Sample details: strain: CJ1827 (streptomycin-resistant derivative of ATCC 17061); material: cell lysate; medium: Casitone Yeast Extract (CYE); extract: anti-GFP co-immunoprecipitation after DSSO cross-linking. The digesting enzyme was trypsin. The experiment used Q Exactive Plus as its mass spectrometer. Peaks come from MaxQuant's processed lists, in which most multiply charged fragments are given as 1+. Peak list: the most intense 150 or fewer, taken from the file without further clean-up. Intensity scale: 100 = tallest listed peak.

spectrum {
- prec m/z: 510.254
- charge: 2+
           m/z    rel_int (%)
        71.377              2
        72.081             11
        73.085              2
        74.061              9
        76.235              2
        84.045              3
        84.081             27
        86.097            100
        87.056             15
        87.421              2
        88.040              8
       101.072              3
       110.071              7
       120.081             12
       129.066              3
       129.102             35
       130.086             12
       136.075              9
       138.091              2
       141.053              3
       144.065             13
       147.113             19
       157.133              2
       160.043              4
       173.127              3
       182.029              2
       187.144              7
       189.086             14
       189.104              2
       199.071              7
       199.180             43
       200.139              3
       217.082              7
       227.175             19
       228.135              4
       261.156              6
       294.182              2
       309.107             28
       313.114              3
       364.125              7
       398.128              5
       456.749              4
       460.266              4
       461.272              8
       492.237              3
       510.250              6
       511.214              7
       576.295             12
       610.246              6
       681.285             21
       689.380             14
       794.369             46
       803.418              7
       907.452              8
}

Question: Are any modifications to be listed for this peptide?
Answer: Negative.

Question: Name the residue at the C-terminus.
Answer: It is lysine (K).

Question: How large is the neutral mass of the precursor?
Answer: Using (m/z − 1.00728) × 2, the mass is 1018.493 Da.

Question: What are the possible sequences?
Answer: DTNLDSLNK
Certainty: very high, 99%

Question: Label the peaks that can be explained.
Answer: {"147.11": "y1", "261.16": "y2", "461.27": "y4", "576.30": "y5", "689.38": "y6", "803.42": "y7", "217.08": "b2", "129.10": "y1-H2O", "130.09": "y1-NH3", "199.07": "b2-H2O", "313.11": "b3-H2O", "88.04": "a1", "189.09": "a2", "510.25": "precursor++", "74.06": "T immonium", "84.08": "K-NH3 immonium", "86.10": "L/I immonium", "87.06": "N immonium"}

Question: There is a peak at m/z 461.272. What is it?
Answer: That peak, m/z 461.272, is y4: the last 4 residues (SLNK), charge 1+.

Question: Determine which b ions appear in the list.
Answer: b2.

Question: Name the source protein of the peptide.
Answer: beta-N-acetylhexosaminidase (SAMN05444388_102381, A0A1M5J4G6), residues 455 to 463.